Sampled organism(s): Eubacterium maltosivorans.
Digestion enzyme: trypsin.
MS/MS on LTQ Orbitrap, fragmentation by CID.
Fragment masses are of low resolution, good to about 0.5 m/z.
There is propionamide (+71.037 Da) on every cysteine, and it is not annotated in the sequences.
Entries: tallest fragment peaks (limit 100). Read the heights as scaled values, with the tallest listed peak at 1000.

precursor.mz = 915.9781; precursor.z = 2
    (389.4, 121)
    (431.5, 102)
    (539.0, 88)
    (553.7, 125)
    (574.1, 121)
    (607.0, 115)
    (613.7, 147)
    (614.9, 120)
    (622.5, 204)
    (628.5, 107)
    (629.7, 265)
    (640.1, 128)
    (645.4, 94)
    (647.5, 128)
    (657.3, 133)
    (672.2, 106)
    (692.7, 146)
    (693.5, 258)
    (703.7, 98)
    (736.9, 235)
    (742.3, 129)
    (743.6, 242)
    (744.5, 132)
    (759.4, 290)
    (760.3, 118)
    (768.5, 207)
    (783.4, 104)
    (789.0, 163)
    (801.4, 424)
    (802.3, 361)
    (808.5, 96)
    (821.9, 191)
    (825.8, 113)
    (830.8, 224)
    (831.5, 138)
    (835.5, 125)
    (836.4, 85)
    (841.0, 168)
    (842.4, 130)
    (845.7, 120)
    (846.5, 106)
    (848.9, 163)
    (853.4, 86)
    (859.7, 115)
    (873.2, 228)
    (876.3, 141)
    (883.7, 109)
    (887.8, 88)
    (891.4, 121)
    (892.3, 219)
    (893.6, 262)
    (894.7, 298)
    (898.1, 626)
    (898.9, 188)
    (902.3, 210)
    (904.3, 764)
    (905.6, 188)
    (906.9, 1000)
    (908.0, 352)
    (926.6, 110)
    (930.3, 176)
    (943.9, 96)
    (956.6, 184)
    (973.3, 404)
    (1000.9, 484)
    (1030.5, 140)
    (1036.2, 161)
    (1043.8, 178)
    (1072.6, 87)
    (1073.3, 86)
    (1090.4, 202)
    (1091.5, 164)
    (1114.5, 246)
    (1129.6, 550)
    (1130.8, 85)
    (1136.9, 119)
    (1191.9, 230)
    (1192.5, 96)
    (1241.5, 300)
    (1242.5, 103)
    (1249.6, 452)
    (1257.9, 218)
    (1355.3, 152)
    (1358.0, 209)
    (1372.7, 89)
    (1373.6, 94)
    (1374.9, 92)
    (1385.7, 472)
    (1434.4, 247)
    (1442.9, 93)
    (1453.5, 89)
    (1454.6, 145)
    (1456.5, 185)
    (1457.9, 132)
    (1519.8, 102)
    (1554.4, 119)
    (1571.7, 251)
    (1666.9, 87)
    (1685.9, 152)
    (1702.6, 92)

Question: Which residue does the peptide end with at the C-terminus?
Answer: Lysine (K).

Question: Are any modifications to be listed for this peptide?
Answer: No, none to report.

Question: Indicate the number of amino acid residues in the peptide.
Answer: A total of 16 residues.

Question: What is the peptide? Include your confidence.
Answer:
1. MVDLDQEAAVLKEELK [99%]

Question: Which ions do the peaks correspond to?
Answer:
y6+ 759.4
y10+ 1129.6
y12+ +DQ 1372.7
y13++ +L 743.6
y14++ +D 801.4
b5+ 574.1
b8+ +QEA 902.3
b9+ +A 973.3
b10+ +V 1072.6
b14+ 1571.7
y6-NH3+ 742.3
precursor-H2O++ 906.9
y6+ M+1 760.3
y12+ M+1 1373.6

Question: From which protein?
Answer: DNA-directed RNA polymerase subunit beta' (rpoC, A0A4P9C8M9), residues 182 to 197.

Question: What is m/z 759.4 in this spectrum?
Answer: The annotation at m/z 759.4 is y6+, which stands for the last 6 residues (LKEELK), charge 1+.

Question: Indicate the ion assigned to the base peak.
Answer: The signal at m/z 906.9 corresponds to precursor-H2O++, namely the whole peptide after loss of water.